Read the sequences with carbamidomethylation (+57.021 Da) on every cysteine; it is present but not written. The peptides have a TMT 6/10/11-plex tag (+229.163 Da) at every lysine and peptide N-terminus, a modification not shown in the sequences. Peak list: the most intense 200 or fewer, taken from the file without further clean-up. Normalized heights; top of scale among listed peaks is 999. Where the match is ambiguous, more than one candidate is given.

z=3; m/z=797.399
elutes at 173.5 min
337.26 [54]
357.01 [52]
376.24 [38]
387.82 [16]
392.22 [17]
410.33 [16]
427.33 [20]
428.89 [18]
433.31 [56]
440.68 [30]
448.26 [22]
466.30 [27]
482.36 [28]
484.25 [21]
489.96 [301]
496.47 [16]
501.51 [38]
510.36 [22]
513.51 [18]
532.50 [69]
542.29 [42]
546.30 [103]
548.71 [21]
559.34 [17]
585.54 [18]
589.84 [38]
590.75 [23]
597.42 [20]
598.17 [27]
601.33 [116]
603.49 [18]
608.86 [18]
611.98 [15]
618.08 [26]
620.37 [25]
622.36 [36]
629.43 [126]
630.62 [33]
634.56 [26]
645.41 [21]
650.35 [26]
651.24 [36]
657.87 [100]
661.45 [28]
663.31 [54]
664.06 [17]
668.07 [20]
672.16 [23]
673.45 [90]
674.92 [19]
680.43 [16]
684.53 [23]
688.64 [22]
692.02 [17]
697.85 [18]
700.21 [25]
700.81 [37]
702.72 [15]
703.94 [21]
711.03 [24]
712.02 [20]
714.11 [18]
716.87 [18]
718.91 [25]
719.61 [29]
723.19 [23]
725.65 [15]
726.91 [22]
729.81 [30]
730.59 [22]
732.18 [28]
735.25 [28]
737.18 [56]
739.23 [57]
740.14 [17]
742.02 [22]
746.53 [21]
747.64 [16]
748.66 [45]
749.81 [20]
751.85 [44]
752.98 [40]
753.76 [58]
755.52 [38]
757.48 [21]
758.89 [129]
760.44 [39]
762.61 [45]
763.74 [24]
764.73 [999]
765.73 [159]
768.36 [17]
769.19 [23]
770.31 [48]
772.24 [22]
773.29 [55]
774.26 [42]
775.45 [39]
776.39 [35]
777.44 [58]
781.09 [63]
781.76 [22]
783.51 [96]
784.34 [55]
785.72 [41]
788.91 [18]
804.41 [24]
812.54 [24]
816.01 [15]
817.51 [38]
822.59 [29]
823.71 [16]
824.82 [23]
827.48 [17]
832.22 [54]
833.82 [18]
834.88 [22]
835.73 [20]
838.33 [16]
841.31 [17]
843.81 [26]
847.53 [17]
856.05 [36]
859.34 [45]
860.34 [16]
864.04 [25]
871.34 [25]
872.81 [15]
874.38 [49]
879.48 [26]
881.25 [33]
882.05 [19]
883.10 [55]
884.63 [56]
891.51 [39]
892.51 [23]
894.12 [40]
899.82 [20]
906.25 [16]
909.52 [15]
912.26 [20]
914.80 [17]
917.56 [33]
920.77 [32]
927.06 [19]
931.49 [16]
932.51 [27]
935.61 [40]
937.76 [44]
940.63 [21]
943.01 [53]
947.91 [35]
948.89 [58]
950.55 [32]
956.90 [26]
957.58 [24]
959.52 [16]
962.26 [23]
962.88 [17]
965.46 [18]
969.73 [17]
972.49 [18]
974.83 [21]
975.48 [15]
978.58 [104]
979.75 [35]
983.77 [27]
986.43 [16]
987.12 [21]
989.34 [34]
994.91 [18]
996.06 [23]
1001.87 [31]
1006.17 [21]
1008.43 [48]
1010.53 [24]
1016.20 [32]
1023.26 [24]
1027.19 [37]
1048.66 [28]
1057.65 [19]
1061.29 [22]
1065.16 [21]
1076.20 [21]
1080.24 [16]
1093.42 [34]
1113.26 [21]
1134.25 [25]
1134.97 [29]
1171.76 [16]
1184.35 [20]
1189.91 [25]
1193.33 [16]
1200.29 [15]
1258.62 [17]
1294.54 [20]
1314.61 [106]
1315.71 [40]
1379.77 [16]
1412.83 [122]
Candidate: MDSAVQAS(+79.97)LSLPAT(+79.97)PVGK
Assignment confidence: 90%
Close rivals: MDSAVQASLS(+79.97)LPAT(+79.97)PVGK (confidence 5%)
Same sequence; the site is what is uncertain.
Modified residues: phosphorylation on S8 and phosphorylation on T14 | Calculated monoisotopic mass: 2389.1771 Da | Matched intensity: 33% | Bonds covered: 6 of 17 | Protein: Nuclear distribution protein nudE-like 1 (Ndel1, Q9ERR1) | Species: Mus musculus | Stretches of unproven order: M1-A7, S8-L11, P12-T14
Annotation for the leading candidate: y1 = 376.24, y2 = 433.31, a2 = 448.26, y7++ = 489.96, y3 = 532.50, y8++ or b3-NH3 = 546.30, b10-H3PO4++ = 601.33, y4 = 629.43, y4 isotope = 630.62, b11-H3PO4++ = 657.87, precursor-H3PO4+++ = 764.73, y6-H3PO4 = 783.51, y6-H3PO4 isotope = 784.34, b7 = 932.51, y7 = 978.58, y7 isotope = 979.75, b11-H3PO4 = 1314.61, b11-H3PO4 isotope = 1315.71, b11 = 1412.83

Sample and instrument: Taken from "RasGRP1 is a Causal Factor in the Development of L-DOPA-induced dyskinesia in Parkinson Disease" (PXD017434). Organism: Mus musculus. The study asks how striatal RasGRP1 contributes to L-DOPA-induced dyskinesia in a 6-hydroxydopamine lesioned mouse model of Parkinson disease. Striatum from wild type and RasGRP1 knockout mice treated with L-DOPA was analysed by TMT-labelled phosphoproteomics, with both genotypes multiplexed in each plex. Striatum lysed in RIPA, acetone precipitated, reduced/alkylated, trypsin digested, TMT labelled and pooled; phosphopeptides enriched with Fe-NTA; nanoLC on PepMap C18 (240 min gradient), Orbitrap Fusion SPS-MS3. Sample details: material: striatum; treatment: L-DOPA; extract: phosphopeptide enrichment (Fe-NTA). The sample was digested using trypsin. Data were collected with CID fragmentation on Orbitrap Fusion. Fragment tolerance: 0.5 m/z.